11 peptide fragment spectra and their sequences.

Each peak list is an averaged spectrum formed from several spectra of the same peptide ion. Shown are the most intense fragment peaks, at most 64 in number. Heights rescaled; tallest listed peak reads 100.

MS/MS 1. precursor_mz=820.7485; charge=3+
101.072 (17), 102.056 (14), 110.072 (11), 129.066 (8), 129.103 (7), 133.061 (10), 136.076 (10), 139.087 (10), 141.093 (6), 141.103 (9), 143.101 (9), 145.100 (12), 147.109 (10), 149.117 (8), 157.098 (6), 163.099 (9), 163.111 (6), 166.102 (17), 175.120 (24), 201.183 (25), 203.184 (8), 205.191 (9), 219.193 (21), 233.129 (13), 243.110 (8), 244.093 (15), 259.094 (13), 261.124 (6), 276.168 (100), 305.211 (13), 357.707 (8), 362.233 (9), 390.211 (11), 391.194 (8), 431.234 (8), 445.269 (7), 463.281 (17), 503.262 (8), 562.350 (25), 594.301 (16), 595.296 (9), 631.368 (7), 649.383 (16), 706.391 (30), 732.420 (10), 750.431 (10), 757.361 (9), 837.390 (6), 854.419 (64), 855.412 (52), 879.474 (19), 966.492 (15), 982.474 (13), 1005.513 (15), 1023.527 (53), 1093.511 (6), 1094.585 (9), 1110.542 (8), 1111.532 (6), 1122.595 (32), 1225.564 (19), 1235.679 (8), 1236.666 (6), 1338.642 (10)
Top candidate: (itraq8)-GTVSTESGVLN(deam)QQPYGFNTR, 99%
Explained peaks: 101.072 [imm Q] | 102.056 [imm E] | 129.103 [GV-28 internal] | 136.076 [imm Y] | 157.098 [GV internal] | 175.120 [y1] | 233.129 [PY-28 internal] | 244.093 [N(deam)Q internal] | 261.124 [PY internal] | 276.168 [y2] | 305.211 [cleaved tag] | 362.233 [b1] | 390.211 [y3] | 445.269 [b2-18] | 463.281 [b2] | 562.350 [b3] | 594.301 [y5] | 595.296 [y5+i] | 631.368 [b4-18] | 649.383 [b4] | 732.420 [b5-18] | 750.431 [b5] | 757.361 [y6] | 837.390 [y7-17] | 854.419 [y7] | 855.412 [y7+i] | 879.474 [b6] | 966.492 [b7] | 982.474 [y8] | 1005.513 [b8-18] | 1023.527 [b8] | 1093.511 [y9-17] | 1094.585 [a9] | 1110.542 [y9] | 1111.532 [y9+i] | 1122.595 [b9] | 1225.564 [y10] | 1235.679 [b10] | 1236.666 [b10+i] | 1338.642 [y11]

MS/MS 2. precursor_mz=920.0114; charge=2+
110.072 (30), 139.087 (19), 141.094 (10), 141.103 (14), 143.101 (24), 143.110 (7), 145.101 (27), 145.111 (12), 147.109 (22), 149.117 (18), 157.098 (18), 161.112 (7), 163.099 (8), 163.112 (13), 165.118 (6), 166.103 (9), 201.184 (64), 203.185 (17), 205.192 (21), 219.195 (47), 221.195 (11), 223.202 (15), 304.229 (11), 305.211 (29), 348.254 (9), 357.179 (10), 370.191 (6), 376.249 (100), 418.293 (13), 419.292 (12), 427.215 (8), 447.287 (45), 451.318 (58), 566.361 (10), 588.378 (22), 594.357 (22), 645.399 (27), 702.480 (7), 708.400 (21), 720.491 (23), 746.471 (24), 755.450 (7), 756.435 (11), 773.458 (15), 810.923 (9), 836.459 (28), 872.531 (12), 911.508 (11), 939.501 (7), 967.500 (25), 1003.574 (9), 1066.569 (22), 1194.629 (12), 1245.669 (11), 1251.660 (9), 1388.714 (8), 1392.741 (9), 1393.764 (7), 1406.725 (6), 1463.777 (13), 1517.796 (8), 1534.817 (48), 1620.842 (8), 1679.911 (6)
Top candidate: (itraq8)-AAFNQMVQGHK(itraq8), 99%
Explained peaks: 110.072 [imm H] | 305.211 [cleaved tag] | 348.254 [a1] | 376.249 [b1] | 419.292 [a2] | 447.287 [b2] | 451.318 [y1] | 566.361 [a3] | 588.378 [y2] | 594.357 [b3] | 645.399 [y3] | 708.400 [b4] | 755.450 [y4-18] | 756.435 [y4-17] | 773.458 [y4] | 836.459 [b5] | 872.531 [y5] | 911.508 [p-17^2] | 939.501 [a6] | 967.500 [b6] | 1003.574 [y6] | 1066.569 [b7] | 1194.629 [b8] | 1245.669 [y8] | 1251.660 [b9] | 1388.714 [b10] | 1392.741 [y9] | 1393.764 [y9+i] | 1463.777 [y10]

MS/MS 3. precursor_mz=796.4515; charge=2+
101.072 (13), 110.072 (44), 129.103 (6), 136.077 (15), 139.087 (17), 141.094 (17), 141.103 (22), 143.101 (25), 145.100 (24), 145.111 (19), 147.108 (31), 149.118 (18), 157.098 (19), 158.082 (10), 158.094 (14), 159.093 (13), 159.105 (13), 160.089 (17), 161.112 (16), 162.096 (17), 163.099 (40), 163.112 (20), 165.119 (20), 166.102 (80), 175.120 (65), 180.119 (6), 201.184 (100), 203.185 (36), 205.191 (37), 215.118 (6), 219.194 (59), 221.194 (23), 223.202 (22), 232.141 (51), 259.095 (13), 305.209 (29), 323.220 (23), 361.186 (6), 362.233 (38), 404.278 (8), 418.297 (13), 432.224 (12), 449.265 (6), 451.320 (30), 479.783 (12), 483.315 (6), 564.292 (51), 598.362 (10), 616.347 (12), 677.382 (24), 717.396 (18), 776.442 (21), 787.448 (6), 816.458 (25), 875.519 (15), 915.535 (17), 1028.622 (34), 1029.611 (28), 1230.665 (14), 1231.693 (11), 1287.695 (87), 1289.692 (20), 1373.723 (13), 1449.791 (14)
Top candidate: (itraq8)-GSDLVVTAIAEGR, 99%
Explained peaks: 158.094 [y1-17] | 175.120 [y1] | 215.118 [y2-17] | 232.141 [y2] | 305.209 [cleaved tag] | 361.186 [y3] | 362.233 [b1] | 432.224 [y4] | 449.265 [b2] | 564.292 [b3] | 616.347 [y6] | 677.382 [b4] | 717.396 [y7] | 776.442 [b5] | 787.448 [p-18^2] | 816.458 [y8] | 875.519 [b6] | 915.535 [y9] | 1028.622 [y10] | 1029.611 [b8-18] | 1230.665 [y12] | 1231.693 [b10]

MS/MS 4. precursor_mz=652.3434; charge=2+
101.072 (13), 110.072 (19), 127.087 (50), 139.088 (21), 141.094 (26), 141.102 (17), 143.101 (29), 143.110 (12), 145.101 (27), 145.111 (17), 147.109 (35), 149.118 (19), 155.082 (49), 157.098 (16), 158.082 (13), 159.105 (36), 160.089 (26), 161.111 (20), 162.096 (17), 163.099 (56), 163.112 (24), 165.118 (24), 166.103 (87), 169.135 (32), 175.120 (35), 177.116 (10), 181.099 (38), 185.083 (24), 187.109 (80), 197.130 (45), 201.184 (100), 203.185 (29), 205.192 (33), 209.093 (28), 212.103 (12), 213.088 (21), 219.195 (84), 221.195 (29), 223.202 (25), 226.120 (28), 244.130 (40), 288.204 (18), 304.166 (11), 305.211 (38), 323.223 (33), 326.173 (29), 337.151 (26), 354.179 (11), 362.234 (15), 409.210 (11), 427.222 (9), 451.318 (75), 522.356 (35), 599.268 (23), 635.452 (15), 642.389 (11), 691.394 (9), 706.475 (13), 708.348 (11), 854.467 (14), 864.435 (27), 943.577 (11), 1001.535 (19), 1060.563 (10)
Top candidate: (itraq8)-GSDGSVGPVGPA, 90%
Explained peaks: 187.109 [y2] | 226.120 [y3-18] | 244.130 [y3] | 305.211 [cleaved tag] | 362.234 [b1] | 708.348 [b5] | 864.435 [b7] | 1060.563 [b9]

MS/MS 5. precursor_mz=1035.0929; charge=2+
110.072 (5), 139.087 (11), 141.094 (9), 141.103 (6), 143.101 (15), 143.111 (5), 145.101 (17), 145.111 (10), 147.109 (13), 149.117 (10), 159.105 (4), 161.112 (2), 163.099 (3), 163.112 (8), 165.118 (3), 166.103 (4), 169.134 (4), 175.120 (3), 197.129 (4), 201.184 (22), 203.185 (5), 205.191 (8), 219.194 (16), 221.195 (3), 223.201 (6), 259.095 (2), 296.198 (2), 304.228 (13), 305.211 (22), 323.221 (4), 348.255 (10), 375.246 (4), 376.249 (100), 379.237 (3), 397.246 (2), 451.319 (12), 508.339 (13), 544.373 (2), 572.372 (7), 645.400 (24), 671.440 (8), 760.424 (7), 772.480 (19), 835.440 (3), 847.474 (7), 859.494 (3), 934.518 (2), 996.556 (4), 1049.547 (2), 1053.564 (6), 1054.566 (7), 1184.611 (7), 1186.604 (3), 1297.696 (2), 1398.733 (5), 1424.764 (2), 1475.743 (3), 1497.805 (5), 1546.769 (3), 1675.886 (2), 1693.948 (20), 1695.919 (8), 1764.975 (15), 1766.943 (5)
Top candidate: (itraq8)-APVVTIMGHVDHGK(itraq8), 99%
Explained peaks: 110.072 [imm H] | 169.134 [PV-28 internal] | 197.129 [PV internal] | 296.198 [PVV internal] | 305.211 [cleaved tag] | 348.255 [a1] | 376.249 [b1] | 397.246 [PVVT internal] | 451.319 [y1] | 508.339 [y2] | 544.373 [a3] | 572.372 [b3] | 645.400 [y3] | 671.440 [b4] | 760.424 [y4] | 772.480 [b5] | 847.474 [y13^2] | 859.494 [y5] | 996.556 [y6] | 1053.564 [y7] | 1054.566 [y7+i] | 1184.611 [y8] | 1297.696 [y9] | 1398.733 [y10] | 1424.764 [b11] | 1497.805 [y11] | 1675.886 [y13-18] | 1693.948 [y13]

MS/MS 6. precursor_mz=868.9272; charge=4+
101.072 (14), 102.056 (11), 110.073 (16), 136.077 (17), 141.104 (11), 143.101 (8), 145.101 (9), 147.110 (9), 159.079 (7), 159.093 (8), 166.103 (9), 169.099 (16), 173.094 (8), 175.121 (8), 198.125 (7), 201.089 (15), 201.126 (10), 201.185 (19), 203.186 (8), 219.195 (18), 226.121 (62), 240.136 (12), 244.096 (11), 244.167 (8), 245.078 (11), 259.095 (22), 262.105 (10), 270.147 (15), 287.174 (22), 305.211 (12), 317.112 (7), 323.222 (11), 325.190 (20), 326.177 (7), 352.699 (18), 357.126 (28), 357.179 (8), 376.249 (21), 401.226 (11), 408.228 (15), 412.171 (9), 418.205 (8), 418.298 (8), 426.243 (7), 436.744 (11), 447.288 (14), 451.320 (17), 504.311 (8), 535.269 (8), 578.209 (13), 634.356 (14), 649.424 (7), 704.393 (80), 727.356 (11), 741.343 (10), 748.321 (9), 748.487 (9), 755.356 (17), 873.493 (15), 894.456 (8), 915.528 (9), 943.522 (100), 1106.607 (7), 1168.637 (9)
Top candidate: (itraq8)-AAGEAPAAPQVTAEDASASLAELLN(deam)AGLGGSDNE, 90%
Explained peaks: 101.072 [imm Q] | 102.056 [imm E] | 240.136 [APA internal] | 244.096 [y2-18] | 245.078 [y2-17] | 262.105 [y2] | 305.211 [cleaved tag] | 317.112 [SDN internal] | 325.190 [PQV internal] | 357.179 [LN(deam)AG internal] | 376.249 [b1] | 426.243 [PQVT internal] | 447.288 [b2] | 504.311 [b3] | 578.209 [y6] | 704.393 [b5] | 748.321 [y8] | 915.528 [a8] | 943.522 [b8] | 1168.637 [b10]

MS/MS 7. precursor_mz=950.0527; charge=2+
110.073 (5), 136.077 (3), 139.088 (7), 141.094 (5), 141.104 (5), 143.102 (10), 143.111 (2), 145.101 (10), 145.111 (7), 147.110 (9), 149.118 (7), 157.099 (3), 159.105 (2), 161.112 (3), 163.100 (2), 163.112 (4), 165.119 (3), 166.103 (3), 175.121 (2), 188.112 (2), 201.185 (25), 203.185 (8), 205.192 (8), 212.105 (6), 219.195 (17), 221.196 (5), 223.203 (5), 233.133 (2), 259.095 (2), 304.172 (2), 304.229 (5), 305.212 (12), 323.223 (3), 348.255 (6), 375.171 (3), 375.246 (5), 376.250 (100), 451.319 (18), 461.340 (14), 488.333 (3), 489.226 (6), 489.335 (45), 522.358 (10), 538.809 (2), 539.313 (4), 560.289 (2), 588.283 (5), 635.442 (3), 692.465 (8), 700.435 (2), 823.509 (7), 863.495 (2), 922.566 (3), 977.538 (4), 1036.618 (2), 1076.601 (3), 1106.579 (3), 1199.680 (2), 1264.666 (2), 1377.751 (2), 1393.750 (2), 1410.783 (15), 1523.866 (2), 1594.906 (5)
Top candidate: (itraq8)-AIPNYNVMGLAK(itraq8), 99%
Explained peaks: 136.077 [imm Y] | 212.105 [PN internal] | 305.212 [cleaved tag] | 348.255 [a1] | 375.171 [PNY internal] | 376.250 [b1] | 451.319 [y1] | 461.340 [a2] | 489.335 [b2] | 522.358 [y2] | 588.283 [PNYNV internal] | 635.442 [y3] | 692.465 [y4] | 700.435 [b4] | 823.509 [y5] | 863.495 [b5] | 922.566 [y6] | 977.538 [b6] | 1036.618 [y7] | 1076.601 [b7] | 1199.680 [y8] | 1264.666 [b9] | 1377.751 [b10] | 1393.750 [y10-17] | 1410.783 [y10] | 1523.866 [y11]

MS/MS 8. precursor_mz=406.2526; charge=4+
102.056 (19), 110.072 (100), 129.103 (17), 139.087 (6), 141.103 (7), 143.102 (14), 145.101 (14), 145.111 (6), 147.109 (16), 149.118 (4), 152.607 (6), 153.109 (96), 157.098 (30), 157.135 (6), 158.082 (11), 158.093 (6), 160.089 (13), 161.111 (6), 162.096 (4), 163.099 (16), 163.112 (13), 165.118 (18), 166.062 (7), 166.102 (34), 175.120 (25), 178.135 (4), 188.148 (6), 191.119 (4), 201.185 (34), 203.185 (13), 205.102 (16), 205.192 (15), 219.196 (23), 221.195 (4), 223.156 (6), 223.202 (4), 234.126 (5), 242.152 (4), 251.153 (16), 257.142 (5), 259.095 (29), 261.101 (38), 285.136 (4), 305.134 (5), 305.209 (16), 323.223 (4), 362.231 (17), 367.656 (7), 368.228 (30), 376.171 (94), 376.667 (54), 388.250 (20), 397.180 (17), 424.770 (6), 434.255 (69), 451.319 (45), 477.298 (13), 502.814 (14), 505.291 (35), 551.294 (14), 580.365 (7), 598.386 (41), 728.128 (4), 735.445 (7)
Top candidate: (itraq8)-EALGVLHFK(itraq8), 99%
Explained peaks: 102.056 [imm E] | 110.072 [imm H] | 242.152 [ALG internal] | 305.209 [cleaved tag] | 368.228 [y3^2] | 424.770 [y4^2] | 434.255 [b1] | 451.319 [y1] | 477.298 [a2] | 502.814 [y6^2] | 505.291 [b2] | 598.386 [y2] | 735.445 [y3]

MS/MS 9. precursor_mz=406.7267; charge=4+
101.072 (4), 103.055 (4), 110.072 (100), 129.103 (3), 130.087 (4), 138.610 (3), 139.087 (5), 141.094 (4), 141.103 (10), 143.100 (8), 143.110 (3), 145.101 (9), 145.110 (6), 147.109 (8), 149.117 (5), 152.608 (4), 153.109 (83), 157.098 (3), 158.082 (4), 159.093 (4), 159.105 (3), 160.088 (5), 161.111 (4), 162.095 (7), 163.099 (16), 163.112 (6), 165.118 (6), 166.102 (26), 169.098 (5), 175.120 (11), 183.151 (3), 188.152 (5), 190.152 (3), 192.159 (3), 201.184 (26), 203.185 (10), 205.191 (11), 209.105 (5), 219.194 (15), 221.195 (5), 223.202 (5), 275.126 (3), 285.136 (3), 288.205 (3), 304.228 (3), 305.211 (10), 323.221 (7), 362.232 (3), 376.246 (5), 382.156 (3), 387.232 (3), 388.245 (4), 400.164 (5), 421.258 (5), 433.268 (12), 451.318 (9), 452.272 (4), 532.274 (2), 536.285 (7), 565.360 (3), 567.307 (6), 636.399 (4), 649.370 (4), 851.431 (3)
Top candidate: (itraq8)-FDFHHANK(itraq8), 99%
Explained peaks: 110.072 [imm H] | 305.211 [cleaved tag] | 387.232 [y4^2] | 400.164 [DFH internal] | 451.318 [y1] | 565.360 [y2] | 567.307 [b2] | 636.399 [y3] | 851.431 [b4]

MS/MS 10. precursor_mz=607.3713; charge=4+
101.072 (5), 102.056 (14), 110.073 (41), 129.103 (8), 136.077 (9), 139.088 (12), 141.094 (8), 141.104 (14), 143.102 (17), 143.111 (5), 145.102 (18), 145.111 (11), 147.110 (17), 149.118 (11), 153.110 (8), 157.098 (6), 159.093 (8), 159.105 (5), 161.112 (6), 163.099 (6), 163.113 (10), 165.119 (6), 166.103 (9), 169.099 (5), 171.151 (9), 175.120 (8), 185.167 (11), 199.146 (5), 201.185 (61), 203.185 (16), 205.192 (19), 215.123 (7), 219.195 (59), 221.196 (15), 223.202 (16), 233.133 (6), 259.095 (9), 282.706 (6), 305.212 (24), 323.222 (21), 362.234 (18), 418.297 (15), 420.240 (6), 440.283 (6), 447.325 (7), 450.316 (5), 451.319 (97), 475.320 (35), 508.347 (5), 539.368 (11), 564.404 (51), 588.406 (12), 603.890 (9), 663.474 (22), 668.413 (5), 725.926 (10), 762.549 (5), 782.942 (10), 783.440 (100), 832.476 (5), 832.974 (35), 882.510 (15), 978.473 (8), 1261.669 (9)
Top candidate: (itraq8)-GLIGK(itraq8)EEDDVVVIK(itraq8), 99%
Explained peaks: 102.056 [imm E] | 171.151 [VV-28 internal] | 199.146 [VV internal] | 259.095 [EE internal] | 282.706 [y2^2] | 305.212 [cleaved tag] | 362.234 [b1] | 447.325 [a2] | 451.319 [y1] | 475.320 [b2] | 539.368 [b5^2] | 564.404 [y2] | 588.406 [b3] | 603.890 [b6^2] | 663.474 [y3] | 668.413 [b7^2] | 725.926 [b8^2] | 762.549 [y4] | 783.440 [b9^2] | 832.974 [b10^2] | 882.510 [b11^2]

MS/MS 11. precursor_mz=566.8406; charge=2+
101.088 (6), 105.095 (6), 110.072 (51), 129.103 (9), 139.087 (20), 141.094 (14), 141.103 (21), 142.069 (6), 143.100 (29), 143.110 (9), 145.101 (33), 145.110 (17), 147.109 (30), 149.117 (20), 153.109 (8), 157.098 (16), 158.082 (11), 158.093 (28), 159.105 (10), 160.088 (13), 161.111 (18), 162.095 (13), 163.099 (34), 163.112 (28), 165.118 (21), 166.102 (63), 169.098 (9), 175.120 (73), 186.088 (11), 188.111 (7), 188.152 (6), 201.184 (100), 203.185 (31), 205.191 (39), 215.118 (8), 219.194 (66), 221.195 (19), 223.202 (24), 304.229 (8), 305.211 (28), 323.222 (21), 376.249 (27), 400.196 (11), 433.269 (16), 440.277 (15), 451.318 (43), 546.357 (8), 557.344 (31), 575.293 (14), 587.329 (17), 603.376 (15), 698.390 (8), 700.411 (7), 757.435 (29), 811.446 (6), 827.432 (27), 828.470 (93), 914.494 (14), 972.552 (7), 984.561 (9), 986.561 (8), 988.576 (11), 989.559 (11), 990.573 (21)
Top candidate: (itraq8)-AGIGINAGR, 99%
Explained peaks: 158.093 [y1-17] | 175.120 [y1] | 215.118 [y2-17] | 305.211 [cleaved tag] | 376.249 [b1] | 400.196 [y4-17] | 433.269 [b2] | 546.357 [b3] | 587.329 [y6] | 603.376 [b4] | 700.411 [y7] | 757.435 [y8]

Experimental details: Organism: Escherichia coli. The technique used to fragment the peptides was HCD.